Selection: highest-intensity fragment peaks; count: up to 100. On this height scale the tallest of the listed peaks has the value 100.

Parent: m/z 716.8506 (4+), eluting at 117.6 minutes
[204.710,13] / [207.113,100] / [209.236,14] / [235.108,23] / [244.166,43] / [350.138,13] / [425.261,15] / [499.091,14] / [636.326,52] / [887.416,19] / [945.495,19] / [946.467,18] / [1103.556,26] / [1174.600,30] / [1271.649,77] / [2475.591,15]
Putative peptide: SFDPFADATKGDDLLPAGTEDYIHIR
Posterior probability: 0.90
Could also be: none
Calculated monoisotopic mass: 2863.3665 Da; Error: +2.4 ppm; Cleavages seen: 7 of 25; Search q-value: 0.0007; Observed mass: 2863.373 Da; Cleavage: one end was not made by the enzyme; Stretches of unproven order: S1-F2, P4-L15, G18-T19, E20-I23, H24-R26
Labelled peaks: 425.261 -> y3, 945.495 -> y7, 1103.556 -> y9, 1174.600 -> y10, 1271.649 -> y11, 636.326 -> y11(2+), 235.108 -> b2, 350.138 -> b3, 207.113 -> a2

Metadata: Taxon: Mus musculus. The protease used was trypsin. MS2 spectra: HCD, acquired on Orbitrap Exploris 480.